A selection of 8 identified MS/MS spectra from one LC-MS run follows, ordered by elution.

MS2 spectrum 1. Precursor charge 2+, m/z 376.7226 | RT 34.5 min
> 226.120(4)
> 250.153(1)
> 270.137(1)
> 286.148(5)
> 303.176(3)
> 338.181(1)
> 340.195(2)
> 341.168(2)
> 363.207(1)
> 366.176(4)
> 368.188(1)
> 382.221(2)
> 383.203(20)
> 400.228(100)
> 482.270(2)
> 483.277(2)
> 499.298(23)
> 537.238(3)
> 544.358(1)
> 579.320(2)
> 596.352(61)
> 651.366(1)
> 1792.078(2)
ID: GVPVPQR
Confidence in the match: 0.99
Modifications: none
Precursor error: -4.5 ppm
Taxon: Schizosaccharomyces pombe
Residues the ladder does not order: G1-V2, Q6-R7
Fragment assignments: 226.120 [int(PQ)] | 250.153 [y4++] | 286.148 [y2-NH3] | 303.176 [y2] | 382.221 [y3-H2O] | 383.203 [y3-NH3] | 400.228 [y3] | 482.270 [y4-NH3] | 499.298 [y4] | 579.320 [y5-NH3] | 596.352 [y5]

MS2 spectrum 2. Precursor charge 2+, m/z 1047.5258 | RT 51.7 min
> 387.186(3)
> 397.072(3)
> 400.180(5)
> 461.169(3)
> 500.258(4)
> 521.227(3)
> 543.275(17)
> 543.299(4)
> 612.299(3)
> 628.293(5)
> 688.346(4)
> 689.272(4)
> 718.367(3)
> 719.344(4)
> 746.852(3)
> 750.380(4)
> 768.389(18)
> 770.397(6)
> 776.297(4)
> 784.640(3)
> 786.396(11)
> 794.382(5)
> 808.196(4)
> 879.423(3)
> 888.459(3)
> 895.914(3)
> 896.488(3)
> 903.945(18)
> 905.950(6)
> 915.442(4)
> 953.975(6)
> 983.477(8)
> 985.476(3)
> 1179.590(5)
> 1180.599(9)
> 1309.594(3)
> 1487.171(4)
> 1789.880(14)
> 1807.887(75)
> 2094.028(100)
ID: STVPTSNVEPVSQPQPSPDK
Confidence in the match: 0.90
Modifications: none
Precursor error: +4.5 ppm
Taxon: Schizosaccharomyces pombe
Residues the ladder does not order: S1-V3, P4-V8, P10-V11, S12-Q13, P14-Q15, P16-K20
Fragment assignments: 400.180 [int(PTSN)] | 543.275 [y5] | 628.293 [int(PTSNVE)] | 750.380 [y7-H2O] | 768.389 [y7] | 786.396 [b8] | 879.423 [y8-NH3] | 903.945 [y17++] | 915.442 [b9] | 983.477 [y9] | 1179.590 [y11] | 2094.028 [p]

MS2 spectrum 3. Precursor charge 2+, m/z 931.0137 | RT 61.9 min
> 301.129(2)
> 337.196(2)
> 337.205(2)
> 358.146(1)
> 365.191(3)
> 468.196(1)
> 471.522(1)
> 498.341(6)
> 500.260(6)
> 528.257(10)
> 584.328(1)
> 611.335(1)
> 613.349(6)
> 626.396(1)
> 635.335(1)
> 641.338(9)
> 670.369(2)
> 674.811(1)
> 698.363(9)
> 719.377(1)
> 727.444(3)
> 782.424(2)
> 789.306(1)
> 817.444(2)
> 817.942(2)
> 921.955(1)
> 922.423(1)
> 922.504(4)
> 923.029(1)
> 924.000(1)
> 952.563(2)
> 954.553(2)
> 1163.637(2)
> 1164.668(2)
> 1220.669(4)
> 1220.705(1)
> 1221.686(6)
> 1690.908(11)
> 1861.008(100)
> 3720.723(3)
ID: GIGHYLGPNPQTQPILR
Confidence in the match: 0.99
Modifications: none
Precursor error: +6.6 ppm
Taxon: Schizosaccharomyces pombe
Residues the ladder does not order: G1-I2, P8-N9, P10-Q11, P14-R17
Fragment assignments: 337.196 [a4] | 365.191 [b4] | 498.341 [y4] | 500.260 [a5] | 528.257 [b5] | 613.349 [a6] | 626.396 [y5] | 641.338 [b6] | 670.369 [a7] | 698.363 [b7] | 727.444 [y6] | 817.444 [y14++] | 817.942 [y14++ iso1] | 922.504 [p-NH3++] | 952.563 [y8] | 1163.637 [y10] | 1220.669 [y11] | 1690.908 [y15] | 1861.008 [p]

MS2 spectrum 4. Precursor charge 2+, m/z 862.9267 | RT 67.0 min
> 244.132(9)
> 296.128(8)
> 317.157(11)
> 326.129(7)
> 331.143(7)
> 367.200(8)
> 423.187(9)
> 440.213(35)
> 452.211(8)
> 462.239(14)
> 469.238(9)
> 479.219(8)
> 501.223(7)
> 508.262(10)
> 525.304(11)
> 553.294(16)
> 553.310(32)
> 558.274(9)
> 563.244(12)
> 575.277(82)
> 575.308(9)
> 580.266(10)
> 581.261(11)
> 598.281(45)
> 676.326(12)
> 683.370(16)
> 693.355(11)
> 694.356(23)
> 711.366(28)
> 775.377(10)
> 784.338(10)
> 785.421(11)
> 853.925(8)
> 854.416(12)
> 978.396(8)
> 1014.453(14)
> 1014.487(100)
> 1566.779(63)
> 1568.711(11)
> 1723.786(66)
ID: GTPVNELPNLDPSESR
Confidence in the match: 0.90
Modifications: none
Precursor error: +0.7 ppm
Taxon: Schizosaccharomyces pombe
Residues the ladder does not order: G1-T2, P3-N5, P8-D11, P12-R16
Fragment assignments: 440.213 [int(PVNE)] | 452.211 [b5-NH3] | 469.238 [b5] | 553.294 [int(PVNEL)] | 575.277 [y5] | 580.266 [b6-H2O] | 581.261 [b6-NH3] | 598.281 [b6] | 683.370 [a7] | 693.355 [b7-H2O] | 711.366 [b7] | 775.377 [y14-NH3++] | 853.925 [p-H2O++] | 854.416 [p-NH3++] | 1014.487 [y9] | 1566.779 [y14]

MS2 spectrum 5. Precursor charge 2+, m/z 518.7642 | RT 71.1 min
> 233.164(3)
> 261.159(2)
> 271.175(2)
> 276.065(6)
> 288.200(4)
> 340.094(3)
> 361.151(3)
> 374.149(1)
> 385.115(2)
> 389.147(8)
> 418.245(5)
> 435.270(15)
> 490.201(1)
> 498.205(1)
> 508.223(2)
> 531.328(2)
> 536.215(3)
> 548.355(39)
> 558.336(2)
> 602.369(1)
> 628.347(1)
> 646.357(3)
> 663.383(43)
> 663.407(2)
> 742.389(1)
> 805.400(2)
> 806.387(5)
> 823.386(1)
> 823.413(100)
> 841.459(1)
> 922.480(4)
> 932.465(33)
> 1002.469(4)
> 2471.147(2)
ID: NVC(+57.02)DLFLR
Confidence in the match: 0.99
Modifications: carbamidomethylation on C3
Precursor error: -3.2 ppm
Taxon: Schizosaccharomyces pombe
Residues the ladder does not order: L7-R8
Fragment assignments: 233.164 [int(LF-CO)] | 261.159 [int(LF)] | 271.175 [y2-NH3] | 276.065 [int(C(+57.02)D)] | 288.200 [y2] | 374.149 [b3] | 389.147 [int(C(+57.02)DL)] | 418.245 [y3-NH3] | 435.270 [y3] | 531.328 [y4-NH3] | 536.215 [int(C(+57.02)DLF)] | 548.355 [y4] | 646.357 [y5-NH3] | 663.383 [y5] | 805.400 [y6-H2O] | 806.387 [y6-NH3] | 823.413 [y6] | 922.480 [y7]

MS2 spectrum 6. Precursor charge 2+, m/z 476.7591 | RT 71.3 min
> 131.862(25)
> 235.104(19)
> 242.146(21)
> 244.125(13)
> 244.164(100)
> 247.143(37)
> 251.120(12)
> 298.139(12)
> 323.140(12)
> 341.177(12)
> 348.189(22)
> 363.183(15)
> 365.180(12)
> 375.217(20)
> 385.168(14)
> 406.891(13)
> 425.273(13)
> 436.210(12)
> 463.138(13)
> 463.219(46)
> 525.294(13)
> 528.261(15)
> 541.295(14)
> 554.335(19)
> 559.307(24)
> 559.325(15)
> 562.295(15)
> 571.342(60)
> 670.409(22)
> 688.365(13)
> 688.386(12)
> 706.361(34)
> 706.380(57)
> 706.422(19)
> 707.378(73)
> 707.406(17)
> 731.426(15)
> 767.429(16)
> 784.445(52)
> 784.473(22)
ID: FVFSIDPK
Confidence in the match: 0.90
Modifications: none
Precursor error: -3.1 ppm
Residues the ladder does not order: F1-V2, S4-D6, P7-K8
Fragment assignments: 244.164 [y2] | 247.143 [b2] | 341.177 [y3-H2O] | 463.219 [int(FSID)] | 541.295 [y5-H2O] | 559.307 [y5] | 688.365 [y6-H2O] | 706.380 [y6]

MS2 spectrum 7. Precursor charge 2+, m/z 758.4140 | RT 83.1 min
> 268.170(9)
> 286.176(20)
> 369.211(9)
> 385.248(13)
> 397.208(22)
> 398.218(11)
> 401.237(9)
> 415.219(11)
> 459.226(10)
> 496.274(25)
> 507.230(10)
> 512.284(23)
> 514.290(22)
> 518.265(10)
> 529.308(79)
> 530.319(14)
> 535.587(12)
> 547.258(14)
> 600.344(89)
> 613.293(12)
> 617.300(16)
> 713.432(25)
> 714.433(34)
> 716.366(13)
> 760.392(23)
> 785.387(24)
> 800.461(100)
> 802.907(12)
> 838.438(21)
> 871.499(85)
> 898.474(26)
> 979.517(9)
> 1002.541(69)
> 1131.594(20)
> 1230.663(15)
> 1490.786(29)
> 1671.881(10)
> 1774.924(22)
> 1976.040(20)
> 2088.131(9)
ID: VSVVEMASLAPLGSR
Confidence in the match: 0.99
Modifications: none
Precursor error: +0.5 ppm
Taxon: Schizosaccharomyces pombe
Residues the ladder does not order: V1-V3, P11-R15
Fragment assignments: 268.170 [b3-H2O] | 286.176 [b3] | 369.211 [int(SLAP)] | 385.248 [b4] | 415.219 [int(SVVE)] | 459.226 [int(VVEM)] | 496.274 [b5-H2O] | 512.284 [y5-NH3] | 514.290 [b5] | 529.308 [y5] | 600.344 [y6] | 713.432 [y7] | 716.366 [b7] | 785.387 [b8-H2O] | 800.461 [y8] | 871.499 [y9] | 898.474 [b9-H2O] | 1002.541 [y10] | 1131.594 [y11] | 1230.663 [y12]

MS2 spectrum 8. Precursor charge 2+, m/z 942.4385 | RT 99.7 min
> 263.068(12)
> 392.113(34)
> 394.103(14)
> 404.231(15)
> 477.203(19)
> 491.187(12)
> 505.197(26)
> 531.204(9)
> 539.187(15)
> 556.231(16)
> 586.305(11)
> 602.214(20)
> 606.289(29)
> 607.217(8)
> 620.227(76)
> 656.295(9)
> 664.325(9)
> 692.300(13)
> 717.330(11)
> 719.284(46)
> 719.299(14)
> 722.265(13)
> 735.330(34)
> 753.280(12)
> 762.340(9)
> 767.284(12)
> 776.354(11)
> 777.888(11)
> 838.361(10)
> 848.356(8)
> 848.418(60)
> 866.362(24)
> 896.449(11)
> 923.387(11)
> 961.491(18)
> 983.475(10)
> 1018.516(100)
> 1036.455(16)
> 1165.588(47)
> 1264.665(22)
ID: DM(+15.99)ELDVFGLLESDTQR
Confidence in the match: 0.99
Modifications: oxidation on M2
Precursor error: +0.3 ppm
Taxon: Schizosaccharomyces pombe
Residues the ladder does not order: D1-M2, S12-D13, T14-R16
Fragment assignments: 263.068 [b2] | 392.113 [b3] | 404.231 [y3] | 477.203 [a4] | 505.197 [b4] | 556.231 [b5-CH4SO] | 602.214 [b5-H2O] | 606.289 [y5] | 620.227 [b5] | 717.330 [y6-H2O] | 719.299 [b6] | 735.330 [y6] | 848.356 [b7-H2O] | 848.418 [y7] | 866.362 [b7] | 923.387 [b8] | 961.491 [y8] | 1018.516 [y9] | 1036.455 [b9] | 1165.588 [y10] | 1264.665 [y11]

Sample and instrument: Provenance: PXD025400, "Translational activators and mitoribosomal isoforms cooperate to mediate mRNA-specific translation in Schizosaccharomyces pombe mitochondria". Biological source: Schizosaccharomyces pombe 927. Recorded for this sample: material: mitochondria; extract: anti-cMyc immunoprecipitate. Protease for the digest: trypsin. The instrument was timsTOF Pro.